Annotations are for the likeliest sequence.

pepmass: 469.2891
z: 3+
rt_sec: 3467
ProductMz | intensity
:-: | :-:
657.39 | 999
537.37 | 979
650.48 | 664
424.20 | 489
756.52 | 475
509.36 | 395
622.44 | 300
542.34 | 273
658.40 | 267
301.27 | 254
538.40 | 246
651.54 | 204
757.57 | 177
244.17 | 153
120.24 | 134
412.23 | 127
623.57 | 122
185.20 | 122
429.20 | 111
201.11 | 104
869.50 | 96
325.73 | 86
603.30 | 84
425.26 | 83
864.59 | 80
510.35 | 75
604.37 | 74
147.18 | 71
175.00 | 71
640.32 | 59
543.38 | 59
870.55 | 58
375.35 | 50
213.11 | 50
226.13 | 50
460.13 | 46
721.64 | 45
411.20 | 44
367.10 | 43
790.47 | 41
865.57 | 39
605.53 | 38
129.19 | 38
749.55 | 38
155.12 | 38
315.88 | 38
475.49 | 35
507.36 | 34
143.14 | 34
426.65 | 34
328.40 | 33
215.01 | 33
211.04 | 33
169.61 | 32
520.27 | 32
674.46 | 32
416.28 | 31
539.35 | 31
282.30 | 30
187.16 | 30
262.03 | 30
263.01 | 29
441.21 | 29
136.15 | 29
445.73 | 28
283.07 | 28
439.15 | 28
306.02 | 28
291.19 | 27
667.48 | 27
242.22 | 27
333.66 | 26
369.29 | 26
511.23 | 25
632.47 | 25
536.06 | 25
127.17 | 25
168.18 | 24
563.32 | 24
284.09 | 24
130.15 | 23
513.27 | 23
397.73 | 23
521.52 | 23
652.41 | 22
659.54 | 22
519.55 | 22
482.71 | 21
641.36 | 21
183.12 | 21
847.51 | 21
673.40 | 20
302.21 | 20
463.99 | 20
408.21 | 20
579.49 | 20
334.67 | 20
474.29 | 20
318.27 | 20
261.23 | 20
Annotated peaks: 147.18 [y_1 +K], 244.17 [y_2 +P], 301.27 [y_3 +G], 429.20 [y_4 +Q], 542.34 [y_5 +L], 657.39 [y_6 +D], 756.52 [y_7 +V], 869.50 [y_8 +L], 424.20 [b_4], 537.37 [b_5 +I], 650.48 [b_6 +L], 325.73 [b_6++], 749.55 [b_7 +V], 864.59 [b_8 +D], 412.23 [y_4-NH3], 509.36 [a_5], 425.26 [b_4 iso1], 538.40 [b_5 iso1], 543.38 [y_5 iso1], 651.54 [b_6 iso1], 658.40 [y_6 iso1], 757.57 [y_7 iso1], 865.57 [b_8 iso1], 870.55 [y_8 iso1]
Possible peptides:
#1 RPIGILVDLQGPK, 0.99
PTMs: none
Calculated monoisotopic mass: 1404.8453 Da
Cleavages seen: 9 of 12
From protein: Pyruvate kinase (pyk, A0A1S1P7P5)
Location: 62-74
Order taken from the database: R1-G4

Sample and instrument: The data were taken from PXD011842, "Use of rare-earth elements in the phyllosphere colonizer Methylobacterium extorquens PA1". Biological source: Methylorubrum extorquens PA1. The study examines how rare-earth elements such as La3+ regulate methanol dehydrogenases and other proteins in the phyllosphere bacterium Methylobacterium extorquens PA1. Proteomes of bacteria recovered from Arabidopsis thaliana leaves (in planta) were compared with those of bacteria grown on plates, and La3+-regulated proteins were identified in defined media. Sample details: strain: PA1; material: bacterial cells; setting: in planta (Arabidopsis thaliana phyllosphere). Protein digestion was performed with trypsin. Fragmentation: HCD; instrument: Orbitrap Fusion. Fragment masses are of low resolution, good to about 0.5 m/z.